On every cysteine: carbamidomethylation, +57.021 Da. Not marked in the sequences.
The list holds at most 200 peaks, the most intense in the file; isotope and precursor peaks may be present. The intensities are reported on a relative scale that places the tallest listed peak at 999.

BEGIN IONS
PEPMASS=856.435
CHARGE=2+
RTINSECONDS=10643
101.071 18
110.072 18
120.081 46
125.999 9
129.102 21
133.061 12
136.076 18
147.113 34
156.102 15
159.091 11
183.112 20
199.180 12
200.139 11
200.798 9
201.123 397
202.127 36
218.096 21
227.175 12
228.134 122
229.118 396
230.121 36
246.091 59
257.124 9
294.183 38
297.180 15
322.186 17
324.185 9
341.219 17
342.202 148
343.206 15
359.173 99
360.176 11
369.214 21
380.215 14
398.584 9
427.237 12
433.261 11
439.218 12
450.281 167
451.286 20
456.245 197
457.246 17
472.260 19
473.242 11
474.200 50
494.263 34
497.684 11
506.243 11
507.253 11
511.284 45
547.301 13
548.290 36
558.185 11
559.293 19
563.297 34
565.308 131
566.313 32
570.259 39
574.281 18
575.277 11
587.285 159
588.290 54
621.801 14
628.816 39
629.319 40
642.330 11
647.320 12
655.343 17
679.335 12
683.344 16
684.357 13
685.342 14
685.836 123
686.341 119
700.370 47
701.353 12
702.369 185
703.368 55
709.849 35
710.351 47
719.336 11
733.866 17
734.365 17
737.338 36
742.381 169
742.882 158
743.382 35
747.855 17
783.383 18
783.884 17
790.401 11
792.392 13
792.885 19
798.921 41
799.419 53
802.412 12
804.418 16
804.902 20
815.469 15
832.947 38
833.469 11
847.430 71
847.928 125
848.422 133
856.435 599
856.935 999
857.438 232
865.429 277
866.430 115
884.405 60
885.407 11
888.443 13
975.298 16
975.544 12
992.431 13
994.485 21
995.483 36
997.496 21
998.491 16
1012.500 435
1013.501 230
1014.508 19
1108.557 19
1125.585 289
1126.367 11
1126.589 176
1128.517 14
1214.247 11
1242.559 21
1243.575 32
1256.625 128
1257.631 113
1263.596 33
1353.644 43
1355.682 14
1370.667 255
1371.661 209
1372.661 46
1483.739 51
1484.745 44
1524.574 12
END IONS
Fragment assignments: 856.935 parent++ 13C, 856.435 parent++, 1012.500 y7, 201.123 a2, 229.118 b2, 1125.585 y8, 865.429 y6, 1370.667 y10, 857.438 parent++ 13C2, 1013.501 y7 13C, 1371.661 y10 13C, 456.245 b4, 702.369 y5, 1126.589 y8 13C, 742.381 y11++, 450.281 y3, 587.285 b5, 742.882 y11++ 13C, 342.202 b3, 565.308 y4, 1256.625 y9, 847.928 parent-NH3++, 685.836 y10++, 228.134 int. IN, 686.341 y10++ 13C, 866.430 y6 13C, 1257.631 y9 13C, 359.173 int. INM, 246.091 int. NM, 703.368 y5 13C, 588.290 b5 13C, 799.419 y12++ 13C, 1483.739 y11, 710.351 b11++ 13C, 700.370 b6, 120.081 imm F, 1372.661 y10 13C2, 1484.745 y11 13C, 1353.644 y10-NH3, 798.921 y12++, 629.319 y9++ 13C, 628.816 y9++, 570.259 b5-NH3, 294.183 y2, 202.127 a2 13C, 230.121 b2 13C, 709.849 b11++, 743.382 y11++ 13C2, 563.297 y8++, 147.113 y1, 566.313 y4 13C, 994.485 y7-H2O, 218.096 int. NM-CO, 129.102 y1-H2O, 451.286 y3 13C, 1014.508 y7 13C2, 559.293 a5, 1108.557 y8-NH3, 472.260 int. IINM, 783.383 b12++, 574.281 b9++, 110.072 imm H, 136.076 imm Y, 783.884 b12++ 13C, 734.365 y11-NH3++ 13C, 457.246 b4 13C, 341.219 int. IIN, 733.866 y11-NH3++, 683.344 b6-NH3, 343.206 b3 13C, 685.342 y5-NH3, 684.357 y5-H2O, 547.301 y4-H2O, 227.175 int. II, 199.180 int. II-CO, 439.218 b4-NH3, 433.261 y3-NH3, 200.139 int. IN-CO, 790.401 y12-NH3++, 360.176 int. INM 13C, 506.243 int. NMLF
Best match: DIINMLFYHDRFK [99%]
Modifications: none
Formula: C80H118N20O20S
Backbone bonds with an ion: 12 of 12
Source protein: Glycogen phosphorylase, liver form (PYGL, P06737)
Residues: 761-773
Measured neutral mass: 1710.855 Da
Order taken from the database: none

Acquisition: The biological material was derived from Homo sapiens. Sample details: method: Q Exactive, LC-MS/MS. For digestion, trypsin was used. Fragmentation by HCD.